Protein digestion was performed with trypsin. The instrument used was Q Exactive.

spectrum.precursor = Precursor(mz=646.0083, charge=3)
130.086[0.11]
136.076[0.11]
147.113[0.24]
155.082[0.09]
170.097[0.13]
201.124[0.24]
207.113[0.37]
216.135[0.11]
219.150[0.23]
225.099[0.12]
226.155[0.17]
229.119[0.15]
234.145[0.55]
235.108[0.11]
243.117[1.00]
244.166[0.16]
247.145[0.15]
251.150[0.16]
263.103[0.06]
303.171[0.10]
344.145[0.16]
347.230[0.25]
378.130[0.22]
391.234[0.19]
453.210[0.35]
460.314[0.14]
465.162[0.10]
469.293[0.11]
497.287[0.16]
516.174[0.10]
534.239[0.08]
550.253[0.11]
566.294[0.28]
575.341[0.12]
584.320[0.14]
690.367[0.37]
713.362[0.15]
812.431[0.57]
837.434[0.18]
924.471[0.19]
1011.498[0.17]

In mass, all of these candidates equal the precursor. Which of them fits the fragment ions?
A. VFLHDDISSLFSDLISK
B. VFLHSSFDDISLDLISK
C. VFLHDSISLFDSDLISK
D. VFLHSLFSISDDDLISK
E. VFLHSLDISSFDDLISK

VFLHSLDISSFDDLISK, candidate E. Matches among the b and y ions: 7 for A, 8 for B, 9 for C, 9 for D and 13 for E.

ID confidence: 99%
Peak labels: {"b7": 812.431, "y2": 234.145, "int(SF-CO)": 207.113, "y6": 690.367, "int(HSLD)": 453.210, "y3": 347.230, "y1": 147.113, "int(SL)": 201.124, "a2": 219.150, "int(FDD)": 378.130, "y8": 924.471, "y7": 837.434, "y9": 1011.498, "int(DDL)": 344.145, "int(LH)": 251.150, "b4": 497.287, "b2": 247.145, "int(LD)": 229.119, "b5": 584.320, "y4": 460.314, "y5": 575.341, "int(HS)": 225.099, "int(SF)": 235.108, "y1-NH3": 130.086, "y2-H2O": 216.135, "a4": 469.293, "int(SFDD)": 465.162, "int(FD)": 263.103}